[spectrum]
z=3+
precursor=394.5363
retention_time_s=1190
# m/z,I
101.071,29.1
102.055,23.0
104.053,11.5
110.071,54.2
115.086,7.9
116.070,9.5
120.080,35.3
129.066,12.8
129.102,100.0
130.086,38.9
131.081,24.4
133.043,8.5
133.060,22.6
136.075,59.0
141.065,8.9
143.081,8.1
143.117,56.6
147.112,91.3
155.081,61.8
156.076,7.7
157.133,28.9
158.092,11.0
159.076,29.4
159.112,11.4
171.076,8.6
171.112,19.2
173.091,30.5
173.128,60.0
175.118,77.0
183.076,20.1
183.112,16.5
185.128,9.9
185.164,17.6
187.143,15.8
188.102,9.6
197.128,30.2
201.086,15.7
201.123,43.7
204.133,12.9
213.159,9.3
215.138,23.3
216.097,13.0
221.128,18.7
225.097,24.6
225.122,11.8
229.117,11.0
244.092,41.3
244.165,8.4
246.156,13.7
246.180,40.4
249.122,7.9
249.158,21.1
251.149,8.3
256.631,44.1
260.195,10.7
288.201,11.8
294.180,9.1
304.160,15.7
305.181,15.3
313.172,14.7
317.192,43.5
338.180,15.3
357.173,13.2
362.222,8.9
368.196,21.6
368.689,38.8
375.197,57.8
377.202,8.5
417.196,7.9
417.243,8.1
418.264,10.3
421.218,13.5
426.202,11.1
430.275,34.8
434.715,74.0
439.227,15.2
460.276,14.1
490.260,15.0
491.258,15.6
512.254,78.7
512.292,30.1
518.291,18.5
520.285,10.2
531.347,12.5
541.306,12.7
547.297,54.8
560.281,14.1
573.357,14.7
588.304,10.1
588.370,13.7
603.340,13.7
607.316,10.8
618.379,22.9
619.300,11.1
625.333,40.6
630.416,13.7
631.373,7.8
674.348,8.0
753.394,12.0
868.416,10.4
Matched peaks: Q immonium = 101.071, a1+ = 102.055, H immonium = 110.071, y1-NH3+ = 158.092, a2+ = 173.091, y1+ = 175.118, b2-H2O+ = 183.076, y3++ = 188.102, b2+ = 201.086, y4++ = 256.631, y2+ = 304.160, y5++ = 313.172, internal LDQ = 357.173, y6-H2O++ = 368.196, y6-NH3++ = 368.689, y3+ = 375.197, y6++ = 377.202, y7-NH3++ = 426.202, y7++ = 434.715, y8++ = 491.258, y4+ = 512.254, y5+ = 625.333, y6+ = 753.394, y7+ = 868.416
Candidate peptides: {"EALDQLHAER": "99%"}
PTMs: none
Molecular formula: C49H80N16O18
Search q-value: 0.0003
From protein: Adenosine deaminase (LOC116293184, A0A6P8HN78)
Residues whose order the peaks leave open: E1-A2
Likely interfering peptide: SHLTVSQIAAR, 3+, precursor 394.89. Ions: b2+ = 225.097, y2+ = 246.156, y3+ = 317.192, b3+ = 338.180, y4+ = 430.275, b4+ = 439.227

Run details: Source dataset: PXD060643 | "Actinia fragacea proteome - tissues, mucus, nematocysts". Source species: Actinia fragacea. The sample: extract: SDT buffer protein extract, trypsin digest. Protease used: trypsin. The instrument was Q Exactive HF.